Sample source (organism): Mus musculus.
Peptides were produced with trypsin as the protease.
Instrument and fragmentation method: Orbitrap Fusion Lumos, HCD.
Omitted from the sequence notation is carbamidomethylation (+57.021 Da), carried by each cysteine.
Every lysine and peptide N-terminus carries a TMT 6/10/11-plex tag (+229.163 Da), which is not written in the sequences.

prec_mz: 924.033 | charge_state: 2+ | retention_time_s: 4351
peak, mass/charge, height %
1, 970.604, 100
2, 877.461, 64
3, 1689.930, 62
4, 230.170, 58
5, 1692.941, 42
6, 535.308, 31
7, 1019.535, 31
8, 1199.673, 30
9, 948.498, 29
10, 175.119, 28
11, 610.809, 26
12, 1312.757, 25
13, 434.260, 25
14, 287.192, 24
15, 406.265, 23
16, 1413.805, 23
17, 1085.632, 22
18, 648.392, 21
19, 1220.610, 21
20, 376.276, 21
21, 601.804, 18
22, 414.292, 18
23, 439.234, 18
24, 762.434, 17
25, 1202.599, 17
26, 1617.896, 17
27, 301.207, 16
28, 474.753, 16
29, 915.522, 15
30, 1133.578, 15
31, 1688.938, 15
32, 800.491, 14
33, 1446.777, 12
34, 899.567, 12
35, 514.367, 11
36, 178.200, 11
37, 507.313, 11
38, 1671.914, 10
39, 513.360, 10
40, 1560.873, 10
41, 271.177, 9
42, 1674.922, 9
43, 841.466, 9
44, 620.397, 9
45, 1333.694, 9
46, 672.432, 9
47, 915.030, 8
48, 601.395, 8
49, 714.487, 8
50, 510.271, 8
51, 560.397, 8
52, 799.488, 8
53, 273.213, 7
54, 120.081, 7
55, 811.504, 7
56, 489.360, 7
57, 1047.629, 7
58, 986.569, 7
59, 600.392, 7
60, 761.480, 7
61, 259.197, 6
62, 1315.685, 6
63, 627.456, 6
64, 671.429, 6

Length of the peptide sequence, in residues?
15 residues.

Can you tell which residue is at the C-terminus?
That is arginine (R).

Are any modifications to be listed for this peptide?
No, there is none to report.

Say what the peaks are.
120.081 is immonium F; 175.119 is y1; 230.170 is whole tag; 259.197 is a1; 271.177 is y2-NH3; 287.192 is b1; 406.265 is a2; 434.260 is b2; 507.313 is a3; 514.367 is y4; 535.308 is b3; 620.397 is a4; 627.456 is y5; 648.392 is b4; 714.487 is y6; 762.434 is b5; 811.504 is y7-NH3; 877.461 is b6; 899.567 is y8; 915.030 is prec-H2O++; 915.522 is prec-NH3++; 948.498 is b7; 970.604 is y9; 1019.535 is b8; 1085.632 is y10; 1133.578 is b9; 1199.673 is y11; 1202.599 is b10-H2O; 1220.610 is b10; 1312.757 is y12; 1315.685 is b11-H2O; 1333.694 is b11; 1413.805 is y13; 1446.777 is b12; 1560.873 is y14

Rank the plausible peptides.
GFTLNDAANSLLIIR
P(correct): 99%

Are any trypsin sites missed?
Count: 0.

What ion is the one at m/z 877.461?
For m/z 877.461, the assignment is b6: the first 6 residues (GFTLND), charge 1+.